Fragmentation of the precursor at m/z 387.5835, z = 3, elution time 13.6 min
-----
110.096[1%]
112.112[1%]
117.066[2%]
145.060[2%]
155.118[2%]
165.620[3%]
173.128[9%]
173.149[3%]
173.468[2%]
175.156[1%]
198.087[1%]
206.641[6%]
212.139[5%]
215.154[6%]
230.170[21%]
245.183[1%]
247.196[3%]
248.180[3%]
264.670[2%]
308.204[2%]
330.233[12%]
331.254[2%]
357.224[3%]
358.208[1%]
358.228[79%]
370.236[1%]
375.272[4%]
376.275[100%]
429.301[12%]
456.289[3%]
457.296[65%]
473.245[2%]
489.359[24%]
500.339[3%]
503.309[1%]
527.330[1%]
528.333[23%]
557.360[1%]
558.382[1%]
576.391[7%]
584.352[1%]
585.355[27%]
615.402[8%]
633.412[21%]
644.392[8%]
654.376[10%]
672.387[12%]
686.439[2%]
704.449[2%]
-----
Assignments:
376.275: y1
489.359: y2
245.183: y2 2+
576.391: y3
633.412: y4
704.449: y5
358.228: b1
457.296: b2
528.333: b3
585.355: b4
672.387: b5
558.382: y3-H2O
615.402: y4-H2O
308.204: y4-H2O 2+
686.439: y5-H2O
654.376: b5-H2O
330.233: a1
429.301: a2
500.339: a3
557.360: a4
644.392: a5
117.066: internal-GS-CO
145.060: internal-GS
230.170: cleaved tag
Suggested sequence: (+229.16)-QVAGSLK(+229.16) (99%)
Modified residues: a TMT 6/10/11-plex tag on the N-terminus and a TMT 6/10/11-plex tag on K7 | Formula: C46[13C]8H95N11[15N]2O14 | Precursor mass error: -3.8 ppm | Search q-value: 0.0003 | Protein's organism: Chaetomium thermophilum | Precursor neutral mass: 1159.729 Da | Residues whose order the peaks leave open: none

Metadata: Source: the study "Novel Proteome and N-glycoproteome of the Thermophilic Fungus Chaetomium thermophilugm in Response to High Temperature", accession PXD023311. Species: Thermochaetoides thermophila. Sample details: strain: CGMCC 3.17990; material: mycelium; medium: CCM medium; time: 3 days growth; temperature: 30, 50 and 55 °C mixed in one TMT set; fraction: 17. Enzyme used for proteolysis: trypsin. Instrument: Q Exactive Plus, HCD.